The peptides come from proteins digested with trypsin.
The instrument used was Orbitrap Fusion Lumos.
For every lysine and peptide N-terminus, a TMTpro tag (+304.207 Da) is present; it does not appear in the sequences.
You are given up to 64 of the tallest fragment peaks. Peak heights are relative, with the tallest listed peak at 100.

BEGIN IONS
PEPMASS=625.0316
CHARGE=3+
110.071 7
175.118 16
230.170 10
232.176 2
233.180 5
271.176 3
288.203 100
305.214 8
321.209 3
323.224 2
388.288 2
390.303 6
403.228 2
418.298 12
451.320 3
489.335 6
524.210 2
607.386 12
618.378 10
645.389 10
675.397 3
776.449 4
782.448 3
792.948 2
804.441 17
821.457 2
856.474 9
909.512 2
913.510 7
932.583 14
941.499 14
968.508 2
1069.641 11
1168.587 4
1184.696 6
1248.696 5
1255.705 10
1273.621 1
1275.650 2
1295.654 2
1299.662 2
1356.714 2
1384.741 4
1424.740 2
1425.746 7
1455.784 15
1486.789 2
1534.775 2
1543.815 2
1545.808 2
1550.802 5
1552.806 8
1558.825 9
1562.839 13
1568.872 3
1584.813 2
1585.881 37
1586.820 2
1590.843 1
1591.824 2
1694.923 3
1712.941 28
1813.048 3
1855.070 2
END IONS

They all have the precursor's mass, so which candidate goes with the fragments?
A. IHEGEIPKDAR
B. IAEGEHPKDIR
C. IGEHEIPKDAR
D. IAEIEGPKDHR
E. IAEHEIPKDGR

Answer: B
Matches among the b and y ions: 3 for A, 15 for B, 3 for C, 7 for D and 7 for E.

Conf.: near certain, 99%
Fragment assignments: H immonium (110.07); y1 (175.12); y2-NH3 (271.18); y2 (288.20); intact tag (305.21); a1 (390.30); y3 (403.23); b1 (418.30); b2 (489.34); b3 (618.38); internal-PKD (645.39); b4 (675.40); a5 (776.45); internal-HPKD (782.45); b5 (804.44); a6 (913.51); y5 (932.58); b6 (941.50); y6 (1069.64); y8 (1255.71); y9 (1384.74); y10 (1455.78); b9 (1585.88)